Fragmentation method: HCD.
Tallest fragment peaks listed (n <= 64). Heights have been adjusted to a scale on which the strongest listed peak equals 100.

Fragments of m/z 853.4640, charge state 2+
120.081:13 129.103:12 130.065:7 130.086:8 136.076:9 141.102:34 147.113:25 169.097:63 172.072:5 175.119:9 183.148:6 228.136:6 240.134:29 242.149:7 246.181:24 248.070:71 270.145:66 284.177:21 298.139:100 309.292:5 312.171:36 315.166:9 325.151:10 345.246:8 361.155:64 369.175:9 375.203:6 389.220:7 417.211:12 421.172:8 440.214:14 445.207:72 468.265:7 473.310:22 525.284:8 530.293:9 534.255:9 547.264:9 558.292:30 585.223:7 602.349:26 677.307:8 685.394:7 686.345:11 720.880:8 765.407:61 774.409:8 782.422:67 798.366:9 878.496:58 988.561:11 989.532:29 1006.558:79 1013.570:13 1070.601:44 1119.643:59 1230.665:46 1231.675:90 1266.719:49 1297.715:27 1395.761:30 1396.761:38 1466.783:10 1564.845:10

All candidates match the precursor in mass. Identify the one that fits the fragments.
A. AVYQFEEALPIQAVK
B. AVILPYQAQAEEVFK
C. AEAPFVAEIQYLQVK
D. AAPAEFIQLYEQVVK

AAPAEFIQLYEQVVK (D). Looking at matched b and y ions, we get 2 for A, 1 for B, 4 for C and 15 for D.

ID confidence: confident, 99%
Assignments: 120.081: F immonium, 129.103: y1-H2O, 130.086: y1-NH3, 136.076: Y immonium, 147.113: y1, 240.134: b3, 246.181: y2, 298.139: internal-PAE, 345.246: y3, 369.175: internal-APAE, 389.220: internal-FIQ, 421.172: internal-YEQ, 440.214: b5, 445.207: internal-PAEF, 473.310: y4, 534.255: internal-QLYE, 558.292: internal-PAEFI, 602.349: y5, 686.345: internal-PAEFIQ, 765.407: y6, 782.422: y13++, 878.496: y7, 989.532: y8-NH3, 1006.558: y8, 1119.643: y9, 1266.719: y10, 1395.761: y11, 1396.761: y11 isotope, 1466.783: y12